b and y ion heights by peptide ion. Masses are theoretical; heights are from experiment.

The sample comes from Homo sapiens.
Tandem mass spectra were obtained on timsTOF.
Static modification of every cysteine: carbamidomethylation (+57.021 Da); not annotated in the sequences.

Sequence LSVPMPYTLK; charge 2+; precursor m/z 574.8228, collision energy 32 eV
260.197 5 y2
361.245 12 y3
397.245 10 b4
524.308 15 y4
528.285 17 b5
621.361 73 y5
752.401 28 y6
849.454 100 y7
948.522 8 y8
1035.554 7 y9

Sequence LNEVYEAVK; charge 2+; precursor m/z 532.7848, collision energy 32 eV
317.218 47 y3
357.177 29 b3
446.261 40 y4
609.324 100 y5
619.309 57 b5
708.393 37 y6
837.435 84 y7
951.478 47 y8

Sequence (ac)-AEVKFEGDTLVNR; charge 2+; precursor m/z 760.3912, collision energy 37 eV
243.098 68 b2
342.166 66 b3
388.230 78 y3
470.261 92 b4
501.314 97 y4
602.362 100 y5
617.329 76 b5
746.372 62 b6
774.410 63 y7
903.453 54 y8
918.420 89 b8
1050.521 66 y9
1178.616 55 y10
1277.685 39 y11

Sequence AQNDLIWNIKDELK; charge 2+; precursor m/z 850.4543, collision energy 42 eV
389.239 20 y3
429.173 38 b4
542.257 45 b5
632.361 40 y5
655.341 51 b6
745.445 23 y6
841.420 100 b7
859.488 18 y7
1045.568 49 y8
1068.547 13 b9
1158.652 50 y9
1196.642 10 b10
1311.669 28 b11
1386.763 28 y11
1500.806 20 y12

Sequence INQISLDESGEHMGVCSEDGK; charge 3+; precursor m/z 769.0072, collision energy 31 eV
469.277 37 b4
695.266 52 y6
818.814 39 y15^2+
918.872 100 y17^2+
975.414 48 y18^2+
1039.444 47 y19^2+
1096.465 43 y20^2+

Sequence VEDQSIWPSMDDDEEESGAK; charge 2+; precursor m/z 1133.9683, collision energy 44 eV
559.236 100 b5
672.320 31 b6
858.399 94 b7
1409.537 62 y13
1595.617 45 y14
1647.648 60 b14

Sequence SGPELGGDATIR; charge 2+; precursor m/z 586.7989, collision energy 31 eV
242.114 58 b3
288.203 49 y2
371.156 71 b4
389.251 42 y3
460.288 56 y4
484.240 63 b5
541.262 55 b6
575.315 60 y5
598.283 39 b7
632.336 25 y6
689.358 98 y7
713.310 37 b8
802.442 100 y8
885.395 17 b10
931.484 14 y9
1028.537 80 y10